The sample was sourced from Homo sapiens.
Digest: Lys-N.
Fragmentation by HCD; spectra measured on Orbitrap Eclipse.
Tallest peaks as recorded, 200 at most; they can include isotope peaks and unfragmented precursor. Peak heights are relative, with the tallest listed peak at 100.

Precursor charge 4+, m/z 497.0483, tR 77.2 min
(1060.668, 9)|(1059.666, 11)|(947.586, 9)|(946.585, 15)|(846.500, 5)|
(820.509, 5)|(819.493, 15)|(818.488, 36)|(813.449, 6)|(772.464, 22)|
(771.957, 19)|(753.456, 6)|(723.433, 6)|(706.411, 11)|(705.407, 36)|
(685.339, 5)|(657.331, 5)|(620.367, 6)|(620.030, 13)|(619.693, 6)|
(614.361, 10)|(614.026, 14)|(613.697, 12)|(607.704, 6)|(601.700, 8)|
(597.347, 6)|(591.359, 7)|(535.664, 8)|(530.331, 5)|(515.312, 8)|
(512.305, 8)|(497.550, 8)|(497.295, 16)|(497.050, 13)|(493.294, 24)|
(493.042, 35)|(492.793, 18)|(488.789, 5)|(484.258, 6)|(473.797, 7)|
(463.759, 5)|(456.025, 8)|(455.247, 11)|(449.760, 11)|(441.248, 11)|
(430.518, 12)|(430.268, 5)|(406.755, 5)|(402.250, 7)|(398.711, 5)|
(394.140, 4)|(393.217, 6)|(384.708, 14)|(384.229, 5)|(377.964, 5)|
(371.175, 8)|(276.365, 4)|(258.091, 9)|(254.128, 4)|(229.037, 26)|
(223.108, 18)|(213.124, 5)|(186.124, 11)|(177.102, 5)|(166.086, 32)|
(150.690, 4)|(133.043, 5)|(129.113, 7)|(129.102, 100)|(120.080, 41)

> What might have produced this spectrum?
KEGKPC(+57.02)IIIKLNRVLGF
Reliability: almost certain

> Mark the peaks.
imm F 120.08
imm R 129.11
imm C(cam) 133.04
y1 166.09
y2 223.11
internal PC(+57.02)I 371.18
b7-NH3++ 398.71
b8-NH3++ 455.25
b8++ 463.76
y8++ 473.80
internal PC(+57.02)II 484.26
parent-NH3++++ 492.79
parent-NH3++++ iso1 493.04
parent-NH3++++ iso2 493.29
parent++++ 497.05
y9++ 530.33
y5 591.36
y16+++ 619.69
y6 705.41
y6 iso1 706.41
y12++ 723.43
y13++ 771.96
y13++ iso1 772.46
y7 818.49
y7 iso1 819.49
y8 946.59
y8 iso1 947.59
y9 1059.67
y9 iso1 1060.67

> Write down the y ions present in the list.
y1, y2, y5, y6, y7, y8, y9, y12, y13 and y16.

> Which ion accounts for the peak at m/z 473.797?
The signal at m/z 473.797 corresponds to y8++, namely the last 8 residues (KLNRVLGF), charge 2+.

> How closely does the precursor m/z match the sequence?
Against the calculated m/z of 497.0487, the error is -0.7 ppm.